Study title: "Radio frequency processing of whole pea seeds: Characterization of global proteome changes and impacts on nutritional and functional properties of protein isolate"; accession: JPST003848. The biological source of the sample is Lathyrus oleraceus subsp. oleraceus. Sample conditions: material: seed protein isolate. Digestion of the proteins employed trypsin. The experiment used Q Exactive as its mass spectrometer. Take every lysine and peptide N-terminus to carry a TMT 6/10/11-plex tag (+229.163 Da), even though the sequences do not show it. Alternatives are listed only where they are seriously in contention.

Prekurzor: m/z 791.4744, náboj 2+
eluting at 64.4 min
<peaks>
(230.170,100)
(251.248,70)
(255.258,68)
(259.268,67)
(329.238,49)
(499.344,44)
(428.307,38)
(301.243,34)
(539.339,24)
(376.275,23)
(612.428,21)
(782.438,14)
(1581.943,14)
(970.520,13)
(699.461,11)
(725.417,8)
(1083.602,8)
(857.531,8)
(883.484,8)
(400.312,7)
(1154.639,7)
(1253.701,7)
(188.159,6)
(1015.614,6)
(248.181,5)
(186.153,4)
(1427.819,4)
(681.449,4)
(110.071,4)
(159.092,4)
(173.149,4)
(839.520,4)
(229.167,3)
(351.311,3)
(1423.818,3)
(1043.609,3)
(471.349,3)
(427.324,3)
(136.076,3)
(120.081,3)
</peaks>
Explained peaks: 376.275 = y1 | 539.339 = y2 | 725.417 = y3 | 782.438 = y4 | 883.484 = y5 | 970.520 = y6 | 1083.602 = y7 | 1154.639 = y8 | 1253.701 = y9 | 329.238 = b1 | 428.307 = b2 | 499.344 = b3 | 612.428 = b4 | 699.461 = b5 | 857.531 = b7 | 1043.609 = b8 | 681.449 = b5-H2O | 839.520 = b7-H2O | 301.243 = a1 | 400.312 = a2 | 471.349 = a3 | 1015.614 = a8 | 1581.943 = p | 136.076 = immonium Y | 159.092 = immonium W | 230.170 = whole tag
Best hit: VVALSTGWYK, probability 0.99
Mods: only the fixed ones | Molecular formula: C70[13C]8H122N14[15N]2O18 | Calculated monoisotopic mass: 1580.9332 Da | Share of listed intensity explained: 65% | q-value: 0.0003 | Protein's organism: Pisum sativum | Neutral mass: 1580.934 Da